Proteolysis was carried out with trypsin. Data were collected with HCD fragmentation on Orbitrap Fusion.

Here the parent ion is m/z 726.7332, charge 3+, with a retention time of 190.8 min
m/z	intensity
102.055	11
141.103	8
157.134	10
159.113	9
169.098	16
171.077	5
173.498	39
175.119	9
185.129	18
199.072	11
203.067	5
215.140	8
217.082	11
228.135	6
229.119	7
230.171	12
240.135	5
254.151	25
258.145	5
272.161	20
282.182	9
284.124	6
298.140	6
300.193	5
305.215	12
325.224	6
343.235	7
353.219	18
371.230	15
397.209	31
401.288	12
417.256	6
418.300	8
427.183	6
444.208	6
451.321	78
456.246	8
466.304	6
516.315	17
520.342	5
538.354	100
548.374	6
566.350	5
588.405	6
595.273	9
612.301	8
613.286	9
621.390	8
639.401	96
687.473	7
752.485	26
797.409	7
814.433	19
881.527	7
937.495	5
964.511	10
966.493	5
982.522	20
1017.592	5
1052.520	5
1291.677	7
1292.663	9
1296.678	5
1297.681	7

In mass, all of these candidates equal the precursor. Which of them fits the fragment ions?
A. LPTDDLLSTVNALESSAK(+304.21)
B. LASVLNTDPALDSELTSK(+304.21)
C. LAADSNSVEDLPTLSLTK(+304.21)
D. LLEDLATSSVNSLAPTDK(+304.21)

Answer: B
b and y ions matched in the spectrum: 1 for A, 10 for B, 3 for C and 2 for D.

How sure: 99%
Fragment annotation:
451.321 → y1
538.354 → y2
639.401 → y3
752.485 → y4
881.527 → y5
185.129 → b2
272.161 → b3
371.230 → b4
814.433 → b8
982.522 → b10
520.342 → y2-H2O
621.390 → y3-H2O
254.151 → b3-H2O
353.219 → b4-H2O
466.304 → b5-H2O
797.409 → b8-NH3
964.511 → b10-H2O
157.134 → a2
343.235 → a4
141.103 → internal PA-CO
169.098 → internal PA
199.072 → internal TD-H2O
203.067 → internal DS
215.140 → internal LT
217.082 → internal TD
228.135 → internal LN
229.119 → internal LD
240.135 → internal ASV-H2O
258.145 → internal ASV
282.182 → internal PAL
284.124 → internal DPA
300.193 → internal SVL
397.209 → internal DPAL
444.208 → internal LNTD
613.286 → internal PALDSE
102.055 → immonium E
305.215 → intact tag